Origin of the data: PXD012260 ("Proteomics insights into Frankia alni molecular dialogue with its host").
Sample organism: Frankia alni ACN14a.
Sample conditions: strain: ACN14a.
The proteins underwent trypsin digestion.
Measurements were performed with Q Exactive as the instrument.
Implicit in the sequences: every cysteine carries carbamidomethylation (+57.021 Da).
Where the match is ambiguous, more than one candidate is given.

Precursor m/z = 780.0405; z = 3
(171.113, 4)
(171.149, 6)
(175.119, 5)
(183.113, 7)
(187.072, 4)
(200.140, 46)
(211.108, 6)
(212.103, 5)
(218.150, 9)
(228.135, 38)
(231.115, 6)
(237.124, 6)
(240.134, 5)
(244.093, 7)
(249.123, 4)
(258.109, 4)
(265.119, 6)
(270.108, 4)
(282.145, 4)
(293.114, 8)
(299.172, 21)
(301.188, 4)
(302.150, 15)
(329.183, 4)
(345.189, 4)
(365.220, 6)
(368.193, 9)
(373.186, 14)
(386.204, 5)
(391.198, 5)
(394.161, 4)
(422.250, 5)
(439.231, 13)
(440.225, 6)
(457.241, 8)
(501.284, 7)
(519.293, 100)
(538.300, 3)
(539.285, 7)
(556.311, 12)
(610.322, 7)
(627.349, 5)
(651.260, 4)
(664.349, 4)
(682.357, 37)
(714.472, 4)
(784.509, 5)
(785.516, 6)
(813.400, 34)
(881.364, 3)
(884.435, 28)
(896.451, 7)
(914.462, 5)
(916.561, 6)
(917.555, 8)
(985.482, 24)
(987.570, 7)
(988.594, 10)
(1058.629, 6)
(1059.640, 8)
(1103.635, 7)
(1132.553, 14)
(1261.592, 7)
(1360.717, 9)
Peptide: NLASAVAGETYEFTAMYPGFAK
Match confidence: 99%
Formula: C107H156N24O33S
Theoretical neutral mass: 2337.0987 Da
Precursor mass error: +0.4 ppm
Matched intensity: 73%
Stretches of unproven order: N1-L2, G8-T10, A15-M16, P18-G19, A21-K22
Peak annotations:
ion	m/z
y5	519.293
a2	200.140
b2	228.135
y6	682.357
y8	884.435
y9	985.482
b3	299.172
int PGF	302.150
y10	1132.553
int PGFA	373.186
b5-H2O	439.231
b6	556.311
b4-H2O	368.193
y2	218.150
int YE	293.114
b5	457.241
b10-H2O	896.451
y3++	183.113
y11	1261.592
b6-NH3	539.285
b7-NH3	610.322
b2-NH3	211.108
int FT-H2O	231.115
int TY	265.119
y3	365.220
int TY-CO	237.124
b10	914.462
b7	627.349
b4	386.204
int AGE	258.109
int ASAV	329.183
int AV	171.113
b3-NH3	282.145
int ETY	394.161
int GE	187.072
int FT	249.123
b6-H2O	538.300